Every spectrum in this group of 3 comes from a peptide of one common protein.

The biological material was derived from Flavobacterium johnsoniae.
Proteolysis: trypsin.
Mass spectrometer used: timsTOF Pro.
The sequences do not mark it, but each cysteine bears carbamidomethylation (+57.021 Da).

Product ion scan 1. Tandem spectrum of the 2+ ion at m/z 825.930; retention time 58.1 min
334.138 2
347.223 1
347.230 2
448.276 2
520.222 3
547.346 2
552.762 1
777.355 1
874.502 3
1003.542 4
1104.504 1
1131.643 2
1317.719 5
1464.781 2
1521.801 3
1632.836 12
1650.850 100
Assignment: EGFWKENNVVTSLK (very strong, 99%)
Fragment matches: 1650.85 = prec | 1317.72 = y_11 | 1003.54 = y_9 | 874.50 = y_8 | 520.22 = b_4 | 1521.80 = y_13 | 448.28 = y_4 | 1464.78 = y_12 | 334.14 = b_3 | 1131.64 = y_10 | 547.35 = y_5 | 347.23 = y_3 | 777.36 = b_6 | 552.76 = b_9^2 | 1104.50 = b_9

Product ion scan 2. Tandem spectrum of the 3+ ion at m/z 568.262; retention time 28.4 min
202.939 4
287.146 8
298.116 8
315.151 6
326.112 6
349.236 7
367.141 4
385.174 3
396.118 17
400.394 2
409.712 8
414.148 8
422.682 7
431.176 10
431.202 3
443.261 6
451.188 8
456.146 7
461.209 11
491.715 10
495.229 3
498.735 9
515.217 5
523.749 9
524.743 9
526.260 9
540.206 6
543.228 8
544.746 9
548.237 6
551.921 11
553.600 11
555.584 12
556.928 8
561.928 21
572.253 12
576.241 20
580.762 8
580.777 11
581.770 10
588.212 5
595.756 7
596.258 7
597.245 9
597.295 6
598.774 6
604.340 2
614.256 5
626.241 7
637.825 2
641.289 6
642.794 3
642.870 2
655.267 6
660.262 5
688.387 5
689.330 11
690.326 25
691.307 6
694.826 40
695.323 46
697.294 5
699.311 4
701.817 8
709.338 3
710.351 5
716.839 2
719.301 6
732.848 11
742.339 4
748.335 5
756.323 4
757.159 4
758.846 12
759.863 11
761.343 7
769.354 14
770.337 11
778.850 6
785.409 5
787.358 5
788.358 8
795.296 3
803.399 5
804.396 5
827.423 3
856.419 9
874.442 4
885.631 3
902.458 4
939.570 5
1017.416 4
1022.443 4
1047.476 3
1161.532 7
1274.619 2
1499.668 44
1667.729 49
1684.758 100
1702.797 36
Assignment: WQDLNGDGKIDGNDR (very strong, 99%)
Fragment matches: 695.32 = y_13^2+i | 1499.67 = y_14-NH3 | 694.83 = y_13^2 | 576.24 = y_5 | 758.85 = y_14^2 | 572.25 = y_11-NH3^2 | 461.21 = y_4 | 689.33 = y_6 | 498.74 = b_9-H2O^2 | 523.75 = y_10^2 | 856.42 = y_8-H2O | 287.15 = a_2 | 298.12 = b_2-NH3 | 580.76 = y_11^2 | 641.29 = b_12-H2O^2 | 315.15 = b_2 | 697.29 = b_6-NH3 | 756.32 = b_14-NH3^2 | 874.44 = y_8 | 495.23 = y_9^2

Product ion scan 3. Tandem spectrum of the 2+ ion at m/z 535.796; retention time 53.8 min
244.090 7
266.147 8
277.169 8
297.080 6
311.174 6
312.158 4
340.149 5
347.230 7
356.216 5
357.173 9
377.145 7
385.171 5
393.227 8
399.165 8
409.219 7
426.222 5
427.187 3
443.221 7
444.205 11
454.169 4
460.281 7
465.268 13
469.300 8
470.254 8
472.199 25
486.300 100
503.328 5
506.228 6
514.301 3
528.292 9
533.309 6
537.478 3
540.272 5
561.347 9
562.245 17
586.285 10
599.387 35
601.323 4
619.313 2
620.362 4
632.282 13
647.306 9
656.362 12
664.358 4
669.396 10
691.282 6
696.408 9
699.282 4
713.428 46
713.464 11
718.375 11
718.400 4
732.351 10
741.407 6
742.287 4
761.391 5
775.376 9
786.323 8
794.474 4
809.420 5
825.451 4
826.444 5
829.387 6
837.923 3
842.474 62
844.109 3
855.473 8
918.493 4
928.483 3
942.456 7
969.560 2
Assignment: DLENLPITR (very strong, 99%)
Fragment matches: 486.30 = y_4 | 842.47 = y_7 | 713.43 = y_6 | 599.39 = y_5 | 472.20 = b_4 | 444.21 = a_4 | 357.17 = int. LEN | 696.41 = y_6-NH3 | 244.09 = int. EN | 340.15 = b_3-H2O | 825.45 = y_7-NH3

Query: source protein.
TonB-linked outer membrane protein, SusC/RagA family (SAMN05444388_101374, A0A1M5GE35).

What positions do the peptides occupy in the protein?
DLENLPITR (129-137), EGFWKENNVVTSLK (639-652), WQDLNGDGKIDGNDR (862-876).

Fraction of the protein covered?
A total of 38 of 1049 residues (4%).